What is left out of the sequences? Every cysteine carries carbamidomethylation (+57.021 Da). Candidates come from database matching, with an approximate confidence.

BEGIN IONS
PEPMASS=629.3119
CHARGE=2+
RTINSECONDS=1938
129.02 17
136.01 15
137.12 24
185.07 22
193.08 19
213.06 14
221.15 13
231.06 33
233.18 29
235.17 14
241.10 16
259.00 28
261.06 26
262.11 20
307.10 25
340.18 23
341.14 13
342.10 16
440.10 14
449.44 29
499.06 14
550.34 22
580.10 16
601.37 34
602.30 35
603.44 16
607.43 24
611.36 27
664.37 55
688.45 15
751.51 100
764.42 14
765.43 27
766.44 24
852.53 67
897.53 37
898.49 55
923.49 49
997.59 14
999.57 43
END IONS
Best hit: EEFTSGGPLGQK[+8.0142] - high
Mods: a heavy SILAC label on K12; Elemental formula: C48[13C]6H84N12[15N]2O20; Calculated mass: 1256.6128 Da; Precursor mass error: -2.8 ppm; Matched intensity: 40%; Backbone bonds with an ion: 7 of 11; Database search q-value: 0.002; From protein: Platelet-activating factor acetylhydrolase IB subunit beta (PAFAH1B1, P43034); Protein positions: 77-88; Protein's organism: Homo sapiens; Measured neutral mass: 1256.609 Da; Order not fixed by the main ion series: P8-L9, G10-K12
Fragment matches: 751.51: y8 | 852.53: y9 | 664.37: y7 | 999.57: y10 | 231.06: a2 | 259.00: b2 | 607.43: y6 | 137.12: y1-H2O | 340.18: y3 | 550.34: y5 | 241.10: b2-H2O

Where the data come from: The sample was prepared from Homo sapiens. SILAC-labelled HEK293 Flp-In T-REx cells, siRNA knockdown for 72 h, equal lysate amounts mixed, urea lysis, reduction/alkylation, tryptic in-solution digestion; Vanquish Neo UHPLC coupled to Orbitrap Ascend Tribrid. Experimental condition: strain: HEK293 Flp-In T-REx; material: whole cell lysate; medium: SILAC DMEM high glucose with 10% dialyzed FBS; time: 72 h after siRNA transfection; silac mix: TRABD siRNA versus non-targeting siRNA. enzyme=trypsin. Setup: Orbitrap Ascend, HCD. Fragments were measured at unit resolution, so match them within 0.5 m/z.